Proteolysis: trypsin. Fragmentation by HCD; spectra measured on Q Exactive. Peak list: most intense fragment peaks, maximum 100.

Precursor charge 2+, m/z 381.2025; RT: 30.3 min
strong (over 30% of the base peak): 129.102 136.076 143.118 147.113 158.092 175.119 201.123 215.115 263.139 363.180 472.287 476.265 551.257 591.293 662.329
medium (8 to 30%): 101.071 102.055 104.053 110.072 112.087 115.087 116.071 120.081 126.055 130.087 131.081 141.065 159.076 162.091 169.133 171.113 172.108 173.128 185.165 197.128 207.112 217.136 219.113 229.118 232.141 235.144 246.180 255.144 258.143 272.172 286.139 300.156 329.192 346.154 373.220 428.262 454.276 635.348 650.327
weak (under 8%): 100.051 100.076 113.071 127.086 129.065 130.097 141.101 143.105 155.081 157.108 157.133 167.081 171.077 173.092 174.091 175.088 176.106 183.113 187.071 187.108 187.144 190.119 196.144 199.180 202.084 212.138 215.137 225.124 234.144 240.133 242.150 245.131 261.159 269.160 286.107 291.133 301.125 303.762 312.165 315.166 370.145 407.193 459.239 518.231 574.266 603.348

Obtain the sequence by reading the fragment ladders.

The uncharged mass of the precursor at m/z 381.2025 (2+) is 760.390 Da.

Starting from water plus a proton (19.018), the y series reads from the C-terminus:
y1 175.119: +156.101 = R
y2 232.141: +57.022 = G
y3 363.180: +131.039 = M
y4 476.265: +113.085 = L/I
y5 591.293: +115.028 = D
y6 662.329: +71.036 = A
What remains between the final y ion and the whole peptide (MH+)? 99.07 = V

For the b series, read from the N-terminus and start from a proton (1.007):
b2 171.113: +170.106 = a gap consistent with A + V, or G + L/I
b3 286.139: +115.026 = D

The peptide matched here is VADLMGR; its mass is calculated as 760.390 Da. The steps do not tell L from I, so the letters chosen there are not shown by the ladders.

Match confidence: confident, 99%
Peak assignments: 104.053 immonium M, 112.087 immonium R-NH3, 143.118 a2+, 157.108 y1-H2O+, 158.092 y1-NH3+, 171.113 b2+, 175.119 y1+, 215.115 y2-NH3+, 232.141 y2+, 258.143 a3+, 286.139 b3+, 300.156 internal ADL, 346.154 y3-NH3+, 363.180 y3+, 459.239 y4-NH3+, 476.265 y4+, 574.266 y5-NH3+, 591.293 y5+, 662.329 y6+